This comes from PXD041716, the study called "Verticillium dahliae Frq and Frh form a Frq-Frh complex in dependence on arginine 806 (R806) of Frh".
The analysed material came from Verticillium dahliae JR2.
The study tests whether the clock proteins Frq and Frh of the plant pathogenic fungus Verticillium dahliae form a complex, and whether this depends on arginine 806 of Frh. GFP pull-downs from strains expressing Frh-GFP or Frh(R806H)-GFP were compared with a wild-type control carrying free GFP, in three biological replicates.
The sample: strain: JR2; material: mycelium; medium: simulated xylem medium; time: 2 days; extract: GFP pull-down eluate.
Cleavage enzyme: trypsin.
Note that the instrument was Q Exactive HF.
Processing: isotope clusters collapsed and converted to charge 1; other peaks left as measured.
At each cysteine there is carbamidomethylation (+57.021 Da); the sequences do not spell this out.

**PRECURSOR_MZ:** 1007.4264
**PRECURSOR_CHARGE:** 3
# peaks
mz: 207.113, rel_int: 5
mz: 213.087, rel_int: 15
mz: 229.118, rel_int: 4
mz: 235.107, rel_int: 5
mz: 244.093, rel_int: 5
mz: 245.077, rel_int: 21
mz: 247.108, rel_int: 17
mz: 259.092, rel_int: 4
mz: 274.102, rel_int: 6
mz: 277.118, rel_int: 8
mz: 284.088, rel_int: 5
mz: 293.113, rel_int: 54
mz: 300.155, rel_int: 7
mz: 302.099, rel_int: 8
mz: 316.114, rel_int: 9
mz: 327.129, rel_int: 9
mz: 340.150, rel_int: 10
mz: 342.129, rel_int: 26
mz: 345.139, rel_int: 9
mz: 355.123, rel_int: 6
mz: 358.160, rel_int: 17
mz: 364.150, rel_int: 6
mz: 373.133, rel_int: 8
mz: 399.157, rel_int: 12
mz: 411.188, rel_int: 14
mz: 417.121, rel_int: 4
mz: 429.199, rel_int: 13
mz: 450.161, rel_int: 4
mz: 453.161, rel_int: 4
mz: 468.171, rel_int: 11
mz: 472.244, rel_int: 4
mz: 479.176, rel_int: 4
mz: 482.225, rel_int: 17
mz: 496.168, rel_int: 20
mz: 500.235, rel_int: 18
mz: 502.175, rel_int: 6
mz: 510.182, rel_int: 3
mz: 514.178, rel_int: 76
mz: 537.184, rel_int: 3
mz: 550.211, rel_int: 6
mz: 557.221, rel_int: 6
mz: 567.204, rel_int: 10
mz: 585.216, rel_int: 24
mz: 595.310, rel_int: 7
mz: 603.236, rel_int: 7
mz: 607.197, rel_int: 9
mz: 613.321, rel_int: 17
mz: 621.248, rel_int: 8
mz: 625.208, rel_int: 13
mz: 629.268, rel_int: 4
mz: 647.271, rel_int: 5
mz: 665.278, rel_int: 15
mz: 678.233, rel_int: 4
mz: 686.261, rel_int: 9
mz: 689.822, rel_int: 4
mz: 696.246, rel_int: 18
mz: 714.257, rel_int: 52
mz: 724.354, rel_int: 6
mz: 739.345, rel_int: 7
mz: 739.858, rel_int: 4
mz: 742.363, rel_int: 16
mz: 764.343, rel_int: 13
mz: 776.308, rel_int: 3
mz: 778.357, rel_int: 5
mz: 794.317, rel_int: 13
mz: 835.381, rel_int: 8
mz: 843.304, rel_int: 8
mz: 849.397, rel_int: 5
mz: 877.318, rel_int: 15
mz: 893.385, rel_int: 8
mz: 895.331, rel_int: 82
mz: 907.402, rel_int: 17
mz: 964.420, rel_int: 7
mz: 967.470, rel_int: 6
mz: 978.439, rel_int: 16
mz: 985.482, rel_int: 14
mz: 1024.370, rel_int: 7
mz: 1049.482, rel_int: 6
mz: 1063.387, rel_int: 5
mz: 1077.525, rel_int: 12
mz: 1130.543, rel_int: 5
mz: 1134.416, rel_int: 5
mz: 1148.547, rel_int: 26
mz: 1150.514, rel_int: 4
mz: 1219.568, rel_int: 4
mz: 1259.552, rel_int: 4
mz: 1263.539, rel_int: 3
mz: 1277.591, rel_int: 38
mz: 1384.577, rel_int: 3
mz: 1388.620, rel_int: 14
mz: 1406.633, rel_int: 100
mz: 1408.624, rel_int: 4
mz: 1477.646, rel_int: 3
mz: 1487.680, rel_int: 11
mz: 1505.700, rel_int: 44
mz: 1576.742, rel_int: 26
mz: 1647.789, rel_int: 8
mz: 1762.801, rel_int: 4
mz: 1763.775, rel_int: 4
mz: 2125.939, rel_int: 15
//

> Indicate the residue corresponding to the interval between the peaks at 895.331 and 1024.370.
The difference is 129.039, which corresponds to glutamate (E), residue mass 129.043.

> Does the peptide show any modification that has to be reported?
No, none to report.

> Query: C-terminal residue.
Y = tyrosine.

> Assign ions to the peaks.
207.113 → int(SF-CO)
213.087 → int(PD)
229.118 → int(DL)
235.107 → int(SF)
244.093 → int(GDA)
245.077 → b2
259.092 → int(EE)
274.102 → int(ADS)
277.118 → int(FE)
284.088 → int(DEG-H2O)
293.113 → y2-H2O
300.155 → int(DLA)
302.099 → int(DEG)
316.114 → int(DAE)
340.150 → b3-H2O
342.129 → int(EPD)
345.139 → int(AADS)
358.160 → b3
364.150 → y3-H2O
373.133 → int(EGDA)
411.188 → b4-H2O
429.199 → b4
472.244 → a5
479.176 → y4-H2O
482.225 → b5-H2O
500.235 → b5
514.178 → int(PDEGD)
537.184 → int(DYEE)
585.216 → int(PDEGDA)
595.310 → b6-H2O
613.321 → b6
724.354 → b7-H2O
742.363 → b7
877.318 → y8-H2O
895.331 → y8
964.420 → y26^3+
967.470 → b9-H2O
985.482 → b9
1024.370 → y9
1130.543 → b10-H2O
1148.547 → b10
1277.591 → b11
1406.633 → b12
1487.680 → b13-H2O
1505.700 → b13
1576.742 → b14
1647.789 → b15
1762.801 → b16
2125.939 → b19

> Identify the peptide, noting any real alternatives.
EDLAALEKDYEEVAADSFEPDEGDAEY, probability 99%